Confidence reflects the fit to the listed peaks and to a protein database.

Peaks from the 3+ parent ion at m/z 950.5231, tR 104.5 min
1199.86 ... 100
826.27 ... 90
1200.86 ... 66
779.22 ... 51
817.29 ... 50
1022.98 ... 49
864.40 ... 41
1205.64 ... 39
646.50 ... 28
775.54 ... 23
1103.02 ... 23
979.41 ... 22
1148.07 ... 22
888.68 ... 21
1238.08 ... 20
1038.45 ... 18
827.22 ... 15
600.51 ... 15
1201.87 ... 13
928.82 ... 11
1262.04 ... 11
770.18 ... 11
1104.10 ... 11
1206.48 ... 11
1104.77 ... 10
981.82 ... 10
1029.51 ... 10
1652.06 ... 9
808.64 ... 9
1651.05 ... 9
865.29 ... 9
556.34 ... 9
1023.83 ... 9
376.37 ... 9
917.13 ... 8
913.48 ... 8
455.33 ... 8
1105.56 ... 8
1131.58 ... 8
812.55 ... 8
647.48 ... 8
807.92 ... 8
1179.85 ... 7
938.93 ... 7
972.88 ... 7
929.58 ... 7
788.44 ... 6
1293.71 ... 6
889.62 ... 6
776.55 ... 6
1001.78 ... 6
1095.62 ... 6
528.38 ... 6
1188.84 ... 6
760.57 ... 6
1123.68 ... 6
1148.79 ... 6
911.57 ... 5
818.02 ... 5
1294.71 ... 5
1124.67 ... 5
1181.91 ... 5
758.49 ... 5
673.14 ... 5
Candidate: TPEIDSYSTEGLK[+229.1629]PTLLEGNVK[+229.1629], probability 99%
Modified residues: a TMT 6/10/11-plex tag on K13 and a TMT 6/10/11-plex tag on K22 | Monoisotopic mass: 2848.5476 Da | Precursor error: -0.0 ppm | Explained intensity: 77% | Bonds covered: 14 of 21 | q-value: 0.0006 | Protein match: ATP-dependent translocase ABCB1 (Abcb1b, P06795) | Protein positions: 1013-1034 | Protein's organism: Mus musculus | Precursor neutral mass: 2848.547 Da | Residues the ladder does not order: T1-E3, S6-Y7, G11-L12, P14-T15, G19-V21
Matched peaks: y1 (376.37), a5 (528.38), b5 (556.34), y9 2+ (600.51), y4 (646.50), y5-NH3 (758.49), y5 (775.54), y5 isotope (776.55), y10 2+ (779.22), b7-H2O (788.44), b13-H2O 2+ (817.29), b13 2+ (826.27), y12 2+ (864.40), y6 (888.68), y6 isotope (889.62), y13 2+ (928.82), y14 2+ (979.41), b16 2+ (981.82), y7 (1001.78), y15 2+ (1022.98), b17 2+ (1038.45), b18 2+ (1103.02), b10 (1123.68), y17 2+ (1148.07), y9-H2O (1181.91), y9 (1199.86), y9 isotope (1200.86), y18 2+ (1205.64), b21 2+ (1238.08), y19 2+ (1262.04), b12 (1293.71), b12 isotope (1294.71), b13 (1651.05), b13 isotope (1652.06)

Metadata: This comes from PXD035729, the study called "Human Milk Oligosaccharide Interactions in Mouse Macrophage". Source organism: Mus musculus. Sample conditions: strain: RAW 264.7; material: macrophage cells; extract: streptavidin enrichment of probe-crosslinked proteins. Proteolysis: trypsin. Precursors were fragmented using CID. The fragment scans are low resolution (about ±0.5 m/z).